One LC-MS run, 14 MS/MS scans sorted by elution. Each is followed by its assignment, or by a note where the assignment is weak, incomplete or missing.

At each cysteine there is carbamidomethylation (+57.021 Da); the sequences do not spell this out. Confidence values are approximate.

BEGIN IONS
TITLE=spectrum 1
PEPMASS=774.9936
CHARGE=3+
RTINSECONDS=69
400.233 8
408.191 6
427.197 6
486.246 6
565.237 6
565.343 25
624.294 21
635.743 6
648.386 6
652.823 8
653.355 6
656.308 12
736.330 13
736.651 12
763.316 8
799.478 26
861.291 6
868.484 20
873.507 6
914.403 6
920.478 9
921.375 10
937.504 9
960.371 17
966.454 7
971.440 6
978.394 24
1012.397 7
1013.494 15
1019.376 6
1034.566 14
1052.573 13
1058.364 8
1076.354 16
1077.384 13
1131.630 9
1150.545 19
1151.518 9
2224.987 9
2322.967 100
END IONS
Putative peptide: SSSSM[Oxidation]RES[Phospho]AGPPSS[Phospho]PGGSGALLK (20%); or S[Phospho]SSSM[Oxidation]RESAGPPSS[Phospho]PGGSGALLK (20%); or SS[Phospho]SSM[Oxidation]RESAGPPSS[Phospho]PGGSGALLK (15%); or SSS[Phospho]SM[Oxidation]RESAGPPSS[Phospho]PGGSGALLK (10%)
The peaks do not settle the modification site.
Observed mass: 2321.959 Da
Annotated peaks (first sequence):
m/z 799.478: y9
m/z 400.233: y9 2+
m/z 966.454: y10
m/z 1150.545: y12
m/z 624.294: y13 2+
m/z 652.823: y14 2+
m/z 914.403: y18 2+
m/z 1076.354: b10
m/z 635.743: b12 2+
m/z 868.484: y10-H3PO4
m/z 1052.573: y12-H3PO4
m/z 763.316: b7-H2O
m/z 921.375: b9-H3PO4
m/z 978.394: b10-H3PO4
m/z 1058.364: b10-H2O
m/z 2322.967: precursor

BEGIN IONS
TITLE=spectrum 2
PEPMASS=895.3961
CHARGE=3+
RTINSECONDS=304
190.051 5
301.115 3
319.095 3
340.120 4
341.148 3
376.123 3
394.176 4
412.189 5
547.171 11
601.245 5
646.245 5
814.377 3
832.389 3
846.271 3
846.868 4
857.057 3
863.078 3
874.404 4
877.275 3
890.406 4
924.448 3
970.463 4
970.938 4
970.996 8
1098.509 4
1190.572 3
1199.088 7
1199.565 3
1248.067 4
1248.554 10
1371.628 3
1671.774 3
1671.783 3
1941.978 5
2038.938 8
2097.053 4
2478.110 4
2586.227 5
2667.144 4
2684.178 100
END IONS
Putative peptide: [Acetyl]-M[Oxidation]EGNGVVAVYHNNGSGLS[Phospho]ENQNKK (50%); or [Acetyl]-M[Oxidation]EGNGVVAVYHNNGS[Phospho]GLSENQNKK (35%)
The peaks do not settle the modification site.
Observed mass: 2683.166 Da
Annotated peaks (first sequence):
m/z 2038.938: y18
m/z 1248.067: y23 2+
m/z 190.051: b1
m/z 319.095: b2
m/z 376.123: b3
m/z 547.171: b5
m/z 646.245: b6
m/z 1671.783: y15-H3PO4
m/z 970.996: y18-H3PO4 2+
m/z 2097.053: y20-H3PO4
m/z 2478.110: y23-NH3
m/z 1199.088: y23-H3PO4 2+
m/z 2684.178: precursor
m/z 301.115: int(EGN)

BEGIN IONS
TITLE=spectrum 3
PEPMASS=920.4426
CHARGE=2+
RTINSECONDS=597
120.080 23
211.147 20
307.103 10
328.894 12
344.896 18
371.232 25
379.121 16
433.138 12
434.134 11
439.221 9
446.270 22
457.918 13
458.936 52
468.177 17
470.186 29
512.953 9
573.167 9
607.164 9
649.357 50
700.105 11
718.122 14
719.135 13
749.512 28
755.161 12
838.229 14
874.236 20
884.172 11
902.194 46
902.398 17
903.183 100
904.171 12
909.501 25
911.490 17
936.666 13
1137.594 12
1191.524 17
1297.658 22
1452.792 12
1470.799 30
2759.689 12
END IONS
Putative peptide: DIQDACDLFLPLYEK (90%)
Bond coverage: 4 of 14
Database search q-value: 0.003
Observed mass: 1838.871 Da
Annotated peaks:
m/z 439.221: y3
m/z 649.357: y5
m/z 909.501: y7
m/z 1297.658: y10
m/z 1191.524: b10
m/z 120.080: imm F

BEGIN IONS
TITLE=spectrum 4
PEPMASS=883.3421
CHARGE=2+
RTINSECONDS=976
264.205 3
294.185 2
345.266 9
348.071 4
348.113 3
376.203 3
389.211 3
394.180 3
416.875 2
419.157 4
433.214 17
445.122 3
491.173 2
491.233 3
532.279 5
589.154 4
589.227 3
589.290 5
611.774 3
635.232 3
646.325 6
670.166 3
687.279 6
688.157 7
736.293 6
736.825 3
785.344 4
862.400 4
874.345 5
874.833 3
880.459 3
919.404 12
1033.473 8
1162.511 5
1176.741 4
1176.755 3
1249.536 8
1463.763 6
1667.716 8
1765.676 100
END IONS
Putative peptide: YDS[Phospho]ASENGSENVGSNR (90%)
Bond coverage: 8 of 15
Observed mass: 1764.670 Da
Annotated peaks:
m/z 433.214: y4
m/z 532.279: y5
m/z 646.325: y6
m/z 862.400: y8
m/z 919.404: y9
m/z 1033.473: y10
m/z 1162.511: y11
m/z 1249.536: y12
m/z 348.113: b3-H3PO4
m/z 419.157: b4-H3PO4
m/z 635.232: b6-H3PO4
m/z 874.345: precursor-H2O 2+
m/z 874.833: precursor-NH3 2+

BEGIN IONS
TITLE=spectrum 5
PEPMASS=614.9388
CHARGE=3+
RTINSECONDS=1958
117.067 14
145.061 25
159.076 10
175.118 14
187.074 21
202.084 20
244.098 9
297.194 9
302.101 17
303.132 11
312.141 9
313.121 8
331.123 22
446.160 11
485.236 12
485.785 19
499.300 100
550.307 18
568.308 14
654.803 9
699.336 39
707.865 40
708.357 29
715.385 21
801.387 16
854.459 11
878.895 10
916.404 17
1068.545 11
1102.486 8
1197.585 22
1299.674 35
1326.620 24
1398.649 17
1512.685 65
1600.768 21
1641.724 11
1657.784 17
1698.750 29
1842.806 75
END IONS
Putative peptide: SGGEDAEEVRFS[Phospho]PGGLR (99%)
Bond coverage: 10 of 16
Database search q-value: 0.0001
Observed mass: 1841.795 Da
Annotated peaks:
m/z 175.118: y1
m/z 499.300: y5
m/z 485.236: y8 2+
m/z 1068.545: y9
m/z 1197.585: y10
m/z 1326.620: y11
m/z 699.336: y12 2+
m/z 1512.685: y13
m/z 1641.724: y14
m/z 1698.750: y15
m/z 145.061: b2
m/z 202.084: b3
m/z 331.123: b4
m/z 446.160: b5
m/z 715.385: y7-H3PO4
m/z 485.785: y9-H3PO4 2+
m/z 550.307: y10-H3PO4 2+
m/z 654.803: y11-H2O 2+
m/z 1299.674: y12-H3PO4
m/z 707.865: y13-H3PO4 2+
m/z 1600.768: y15-H3PO4
m/z 1657.784: y16-H3PO4
m/z 313.121: b4-H2O
m/z 117.067: a2
m/z 303.132: a4
m/z 1842.806: precursor
m/z 302.101: int(GED)

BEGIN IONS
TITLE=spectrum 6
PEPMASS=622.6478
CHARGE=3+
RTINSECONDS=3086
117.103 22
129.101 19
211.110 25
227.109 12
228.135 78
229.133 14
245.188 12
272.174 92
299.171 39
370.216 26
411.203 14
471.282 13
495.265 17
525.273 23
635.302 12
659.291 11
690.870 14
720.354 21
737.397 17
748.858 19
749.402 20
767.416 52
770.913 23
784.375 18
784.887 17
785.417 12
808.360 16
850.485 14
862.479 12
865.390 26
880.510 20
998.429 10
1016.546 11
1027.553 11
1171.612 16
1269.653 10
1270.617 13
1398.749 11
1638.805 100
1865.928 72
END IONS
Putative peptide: VQAAGGLGSFLGGKPSS[Phospho]PR (85%); or VQAAGGLGSFLGGKPS[Phospho]SPR (10%)
The peaks do not settle the modification site.
Bond coverage: 8 of 18
Observed mass: 1864.922 Da
Annotated peaks (first sequence):
m/z 272.174: y2
m/z 808.360: y7
m/z 865.390: y8
m/z 635.302: y12 2+
m/z 720.354: y14 2+
m/z 748.858: y15 2+
m/z 784.375: y16 2+
m/z 1638.805: y17
m/z 228.135: b2
m/z 299.171: b3
m/z 525.273: y5-H3PO4
m/z 767.416: y8-H3PO4
m/z 880.510: y9-H3PO4
m/z 1027.553: y10-H3PO4
m/z 1171.612: y12-H3PO4
m/z 1398.749: y15-H3PO4
m/z 770.913: y17-H3PO4 2+
m/z 211.110: b2-NH3
m/z 1865.928: precursor

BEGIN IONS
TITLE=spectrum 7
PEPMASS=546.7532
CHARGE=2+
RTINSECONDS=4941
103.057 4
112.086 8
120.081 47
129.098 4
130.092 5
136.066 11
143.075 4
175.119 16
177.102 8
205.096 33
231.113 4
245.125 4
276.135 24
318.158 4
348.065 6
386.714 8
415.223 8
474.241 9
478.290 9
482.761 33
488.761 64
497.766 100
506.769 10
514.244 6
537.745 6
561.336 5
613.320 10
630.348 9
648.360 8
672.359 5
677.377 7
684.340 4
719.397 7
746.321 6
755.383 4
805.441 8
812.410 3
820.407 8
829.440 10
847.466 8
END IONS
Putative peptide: FGAAS[Phospho]TFRR (50%); or FGAAST[Phospho]FRR (50%)
The peaks do not settle the modification site.
Observed mass: 1091.492 Da
Annotated peaks (first sequence):
m/z 175.119: y1
m/z 478.290: y3
m/z 746.321: y5
m/z 205.096: b2
m/z 276.135: b3
m/z 561.336: y4-H2O
m/z 648.360: y5-H3PO4
m/z 719.397: y6-H3PO4
m/z 847.466: y8-H3PO4
m/z 820.407: b8-H3PO4
m/z 177.102: a2
m/z 497.766: precursor-H3PO4 2+
m/z 537.745: precursor-H2O 2+
m/z 112.086: imm R-NH3
m/z 120.081: imm F

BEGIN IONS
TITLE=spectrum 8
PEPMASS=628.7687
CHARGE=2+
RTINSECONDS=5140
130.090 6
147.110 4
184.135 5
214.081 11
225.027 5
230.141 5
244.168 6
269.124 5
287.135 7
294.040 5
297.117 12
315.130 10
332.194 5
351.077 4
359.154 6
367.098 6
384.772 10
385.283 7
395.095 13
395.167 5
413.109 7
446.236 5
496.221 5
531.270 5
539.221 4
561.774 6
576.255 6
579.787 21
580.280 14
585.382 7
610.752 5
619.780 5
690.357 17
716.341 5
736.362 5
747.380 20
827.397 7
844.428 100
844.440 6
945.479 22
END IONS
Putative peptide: S[Phospho]GSTPGPFNGQK (85%); or SGS[Phospho]TPGPFNGQK (15%)
The peaks do not settle the modification site.
Bond coverage: 7 of 11
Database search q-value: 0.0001
Observed mass: 1255.523 Da
Annotated peaks (first sequence):
m/z 332.194: y3
m/z 446.236: y4
m/z 690.357: y6
m/z 747.380: y7
m/z 844.428: y8
m/z 945.479: y9
m/z 225.027: b2
m/z 413.109: b4
m/z 214.081: b3-H3PO4
m/z 315.130: b4-H3PO4
m/z 395.095: b4-H2O
m/z 579.787: precursor-H3PO4 2+

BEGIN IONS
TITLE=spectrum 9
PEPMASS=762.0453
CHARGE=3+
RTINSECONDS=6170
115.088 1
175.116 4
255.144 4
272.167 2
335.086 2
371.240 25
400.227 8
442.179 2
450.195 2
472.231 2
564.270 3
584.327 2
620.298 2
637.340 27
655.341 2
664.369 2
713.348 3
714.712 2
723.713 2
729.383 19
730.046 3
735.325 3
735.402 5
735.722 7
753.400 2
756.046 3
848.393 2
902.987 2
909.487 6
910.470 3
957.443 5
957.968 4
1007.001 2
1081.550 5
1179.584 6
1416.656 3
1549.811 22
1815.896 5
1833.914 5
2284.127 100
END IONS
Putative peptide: VGSRPGT[Phospho]PGGVSSRPQTPDVPR (85%); or VGS[Phospho]RPGTPGGVSSRPQTPDVPR (5%)
The peaks do not settle the modification site.
Bond coverage: 6 of 21
Observed mass: 2283.114 Da
Annotated peaks (first sequence):
m/z 175.116: y1
m/z 272.167: y2
m/z 371.240: y3
m/z 909.487: y8
m/z 1549.811: y15
m/z 400.227: b4
m/z 735.325: b7
m/z 957.443: b19 2+
m/z 1007.001: b20 2+
m/z 255.144: y2-NH3
m/z 637.340: b7-H3PO4
m/z 1815.896: b19-H3PO4
m/z 729.383: precursor-H3PO4 3+
m/z 756.046: precursor-H2O 3+
m/z 2284.127: precursor

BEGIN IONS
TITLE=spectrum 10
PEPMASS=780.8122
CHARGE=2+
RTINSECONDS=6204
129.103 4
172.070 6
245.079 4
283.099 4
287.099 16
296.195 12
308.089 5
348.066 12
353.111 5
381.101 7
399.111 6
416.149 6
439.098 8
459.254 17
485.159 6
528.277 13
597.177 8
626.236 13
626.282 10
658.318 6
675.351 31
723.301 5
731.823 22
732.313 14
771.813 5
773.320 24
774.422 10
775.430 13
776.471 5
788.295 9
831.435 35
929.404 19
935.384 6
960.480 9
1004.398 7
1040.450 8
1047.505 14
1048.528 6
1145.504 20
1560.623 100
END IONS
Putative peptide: GNDESEGVFS[Phospho]PNTK (98%)
Bond coverage: 7 of 13
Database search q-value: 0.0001
Observed mass: 1559.610 Da
Annotated peaks:
m/z 459.254: y4
m/z 773.320: y6
m/z 929.404: y8
m/z 1145.504: y10
m/z 172.070: b2
m/z 287.099: b3
m/z 416.149: b4
m/z 788.295: b8
m/z 935.384: b9
m/z 129.103: y1-H2O
m/z 528.277: y5-H3PO4
m/z 675.351: y6-H3PO4
m/z 774.422: y7-H3PO4
m/z 831.435: y8-H3PO4
m/z 960.480: y9-H3PO4
m/z 1040.450: y9-H2O
m/z 1047.505: y10-H3PO4
m/z 399.111: b4-NH3
m/z 485.159: b5-H2O
m/z 1004.398: b10-H3PO4
m/z 731.823: precursor-H3PO4 2+
m/z 771.813: precursor-H2O 2+
m/z 1560.623: precursor

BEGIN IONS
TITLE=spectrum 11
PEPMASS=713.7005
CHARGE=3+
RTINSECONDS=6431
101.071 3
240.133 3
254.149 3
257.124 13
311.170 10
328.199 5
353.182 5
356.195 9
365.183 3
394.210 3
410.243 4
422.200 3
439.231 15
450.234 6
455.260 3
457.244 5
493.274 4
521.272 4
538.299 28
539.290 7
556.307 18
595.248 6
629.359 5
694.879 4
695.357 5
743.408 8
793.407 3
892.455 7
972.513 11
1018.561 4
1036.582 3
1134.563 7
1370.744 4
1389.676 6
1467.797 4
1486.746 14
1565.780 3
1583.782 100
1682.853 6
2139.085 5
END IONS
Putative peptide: AGQVTVPPPSAPAAATKPSS[Phospho]PK (75%); or AGQVTVPPPSAPAAATKPS[Phospho]SPK (15%)
The peaks do not settle the modification site.
Observed mass: 2138.080 Da
Annotated peaks (first sequence):
m/z 595.248: y5
m/z 1134.563: y11
m/z 1389.676: y14
m/z 1486.746: y15
m/z 1583.782: y16
m/z 1682.853: y17
m/z 892.455: y18 2+
m/z 257.124: b3
m/z 356.195: b4
m/z 457.244: b5
m/z 556.307: b6
m/z 1036.582: y11-H3PO4
m/z 694.879: y15-H3PO4 2+
m/z 1565.780: y16-H2O
m/z 743.408: y16-H3PO4 2+
m/z 439.231: b5-H2O
m/z 538.299: b6-H2O
m/z 539.290: b6-NH3
m/z 101.071: a2
m/z 328.199: a4
m/z 2139.085: precursor
m/z 240.133: int(APA)
m/z 311.170: int(APAA)
m/z 353.182: int(PPSA)
m/z 450.234: int(PPPSA)
m/z 521.272: int(PPSAPA)

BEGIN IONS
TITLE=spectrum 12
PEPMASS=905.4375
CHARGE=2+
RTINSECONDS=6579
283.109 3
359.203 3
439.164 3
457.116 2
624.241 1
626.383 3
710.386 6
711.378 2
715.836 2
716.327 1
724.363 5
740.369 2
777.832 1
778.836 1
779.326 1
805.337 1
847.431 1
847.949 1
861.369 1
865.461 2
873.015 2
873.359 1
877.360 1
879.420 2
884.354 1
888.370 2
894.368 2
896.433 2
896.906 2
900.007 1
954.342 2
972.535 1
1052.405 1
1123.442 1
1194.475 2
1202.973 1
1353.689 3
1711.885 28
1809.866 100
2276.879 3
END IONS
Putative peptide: VAFQEAAVRPSQS[Phospho]PSR (45%); or VAFQEAAVRPS[Phospho]QSPSR (15%)
The peaks do not settle the modification site.
Observed mass: 1808.860 Da
Annotated peaks (first sequence):
m/z 359.203: y3
m/z 972.535: b9
m/z 740.369: y7-H3PO4
m/z 1353.689: b13-H3PO4
m/z 896.433: precursor-H2O 2+
m/z 896.906: precursor-NH3 2+
m/z 1809.866: precursor

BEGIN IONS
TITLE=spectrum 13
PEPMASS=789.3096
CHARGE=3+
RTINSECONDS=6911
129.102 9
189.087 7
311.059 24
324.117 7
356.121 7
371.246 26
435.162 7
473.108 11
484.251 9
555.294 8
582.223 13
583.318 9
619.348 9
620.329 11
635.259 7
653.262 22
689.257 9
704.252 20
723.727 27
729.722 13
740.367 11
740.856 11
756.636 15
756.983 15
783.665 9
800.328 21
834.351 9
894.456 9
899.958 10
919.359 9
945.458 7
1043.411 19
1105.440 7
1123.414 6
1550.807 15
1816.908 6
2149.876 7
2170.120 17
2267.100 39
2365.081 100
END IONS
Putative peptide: SESGGGDVTM[Oxidation]GEAENEFAGS[Phospho]PNK (90%)
Bond coverage: 5 of 22
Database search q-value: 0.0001
Observed mass: 2364.907 Da
Annotated peaks:
m/z 582.223: y5
m/z 653.262: y6
m/z 800.328: y7
m/z 1043.411: y9
m/z 1123.414: b12
m/z 129.102: y1-H2O
m/z 484.251: y5-H3PO4
m/z 189.087: a2

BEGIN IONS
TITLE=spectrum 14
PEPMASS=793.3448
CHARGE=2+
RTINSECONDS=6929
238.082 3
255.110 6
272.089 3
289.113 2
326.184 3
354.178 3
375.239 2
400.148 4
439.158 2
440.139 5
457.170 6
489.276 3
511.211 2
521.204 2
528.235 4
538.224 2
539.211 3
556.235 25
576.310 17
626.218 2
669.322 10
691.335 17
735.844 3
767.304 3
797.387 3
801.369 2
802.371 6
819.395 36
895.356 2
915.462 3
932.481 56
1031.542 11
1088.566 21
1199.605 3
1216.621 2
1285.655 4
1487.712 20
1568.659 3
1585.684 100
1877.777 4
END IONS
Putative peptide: SDS[Phospho]QGVIQDSNSLR (80%); or S[Phospho]DSQGVIQDSNSLR (20%)
The peaks do not settle the modification site.
Observed mass: 1584.675 Da
Annotated peaks (first sequence):
m/z 375.239: y3
m/z 489.276: y4
m/z 576.310: y5
m/z 691.335: y6
m/z 819.395: y7
m/z 932.481: y8
m/z 1031.542: y9
m/z 1088.566: y10
m/z 1216.621: y11
m/z 767.304: b7
m/z 895.356: b8
m/z 802.371: y7-NH3
m/z 915.462: y8-NH3
m/z 1199.605: y11-NH3
m/z 1285.655: y12-H3PO4
m/z 272.089: b3-H3PO4
m/z 400.148: b4-H3PO4
m/z 457.170: b5-H3PO4
m/z 556.235: b6-H3PO4
m/z 669.322: b7-H3PO4
m/z 797.387: b8-H3PO4
m/z 1585.684: precursor
m/z 289.113: int(SNS)

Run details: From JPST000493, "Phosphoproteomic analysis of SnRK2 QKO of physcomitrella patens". The sample: organism: Physcomitrella patens. The peptides come from proteins digested with trypsin. Which instrument? TripleTOF 5600.